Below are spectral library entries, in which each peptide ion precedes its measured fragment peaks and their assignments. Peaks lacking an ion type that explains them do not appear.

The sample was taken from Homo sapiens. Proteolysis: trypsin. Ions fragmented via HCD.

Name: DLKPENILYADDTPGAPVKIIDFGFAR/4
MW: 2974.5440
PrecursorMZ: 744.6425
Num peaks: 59
120.081 21 imm. F
136.076 100 imm. Y
155.082 8 int. PG
175.119 14 y1
187.072 5 int. AD
197.129 6 int. PV
201.123 16 a2
207.113 14 int. YA-CO
217.082 7 int. DT
226.119 16 int. PGA
229.119 5 b2
235.108 12 int. YA
249.160 8 int. LY-CO
277.155 5 int. LY
302.099 5 int. ADD
325.224 6 int. PVK
332.109 7 int. DDT
341.146 8 int. PEN
349.179 7 b6²⁺
350.135 10 int. YAD
403.148 6 int. ADDT
405.722 13 b7²⁺
422.241 6 int. PGAPV
450.247 9 y4
454.227 14 int. PENI
462.264 12 b8²⁺
465.164 6 int. YADD
496.617 25 y14³⁺
533.810 6 y9²⁺
567.314 10 int. PENIL
597.315 50 y5
631.867 25 y11²⁺
695.895 13 y13²⁺
696.403 14 y13²⁺+i
697.351 52 b6
712.347 14 y6
730.377 6 int. PENILY
735.916 6 y14-NH3²⁺
782.437 5 a7
794.947 40 y15²⁺
810.436 96 b7
825.426 20 y7
843.460 8 y16-H2O²⁺
843.947 8 y16-NH3²⁺
852.459 25 y16²⁺
900.967 11 y17-H2O²⁺
906.502 9 b8-NH3
909.973 73 y17²⁺
923.521 53 b8
936.490 13 y18-H2O²⁺
938.513 17 y8
945.493 70 y18²⁺
1018.021 15 y19-H2O²⁺
1027.022 67 y19²⁺
1066.611 11 y9
1083.568 10 y20²⁺
1086.587 8 b9
1262.726 33 y11
1487.844 12 y14
Probability correct: 0.99

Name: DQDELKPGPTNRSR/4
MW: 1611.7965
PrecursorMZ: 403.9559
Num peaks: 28
155.082 1 int. PG
175.119 2 y1
217.083 3 int. DE-CO
226.083 2 b2-H2O
227.066 4 b2-NH3
242.187 3 int. LK
244.093 5 b2
245.077 7 int. DE
295.495 14 y8³⁺
338.193 3 y9³⁺
342.094 2 b3-NH3
357.189 1 y6-NH3²⁺
359.120 2 b3
365.702 9 y6²⁺
394.212 15 y7²⁺
418.903 2 y11³⁺
433.734 3 y8-H2O²⁺
434.226 7 y8-NH3²⁺
442.739 100 y8²⁺
457.245 11 y12³⁺
471.137 2 b4-NH3
488.162 1 b4
497.776 1 y9-H2O²⁺
498.276 1 y9-NH3²⁺
506.787 10 y9²⁺
563.328 6 y10²⁺
770.393 3 y7-NH3
787.418 1 y7
Probability correct: 0.99

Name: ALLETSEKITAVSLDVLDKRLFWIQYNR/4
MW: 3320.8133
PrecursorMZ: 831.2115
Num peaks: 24
689.373 8 y16³⁺
689.706 18 y16³⁺+i
712.399 94 y10²⁺
769.913 22 y11²⁺
826.447 33 y12²⁺
826.961 11 prec-NH3⁴⁺
862.415 18 y6-NH3
875.982 57 y13²⁺
933.495 100 y14²⁺
957.549 19 b25³⁺
965.873 8 y24³⁺
990.041 11 y15²⁺
1008.878 24 y25³⁺
1033.560 100 y16²⁺
1046.573 41 y26³⁺
1083.088 29 y17²⁺
1086.602 11 b10
1118.609 31 y18²⁺
1119.113 56 y18²⁺+i
1139.609 11 y8
1169.139 51 y19²⁺
1169.638 81 y19²⁺+i
1225.663 22 y20²⁺
1289.745 9 y21²⁺
Probability correct: 0.99

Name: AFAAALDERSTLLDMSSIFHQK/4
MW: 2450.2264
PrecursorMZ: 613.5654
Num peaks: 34
191.118 100 a2
214.119 14 int. AAA
219.080 3 int. MS
219.113 59 b2
229.119 3 int. LD
257.162 7 y2-H2O
258.145 11 y2-NH3
266.125 4 int. HQ
275.172 10 y2
285.134 6 int. FH
290.151 16 b3
361.189 6 b4
412.230 19 y3
423.726 3 y7²⁺
489.247 8 y8²⁺
559.300 31 y4
603.306 3 y10²⁺
659.852 7 y11²⁺
671.362 25 b13-H2O²⁺
672.390 13 y5
697.690 6 y18³⁺
698.025 8 y18³⁺+i
721.363 3 y19³⁺
745.048 8 y20³⁺
759.415 35 y6
846.448 51 y7
896.458 9 y15²⁺
953.974 16 y16²⁺
977.488 24 y8
1010.523 13 y17²⁺
1046.034 18 y18²⁺
1092.517 39 y9
1187.597 3 y10-H2O
1205.602 10 y10
Probability correct: 0.99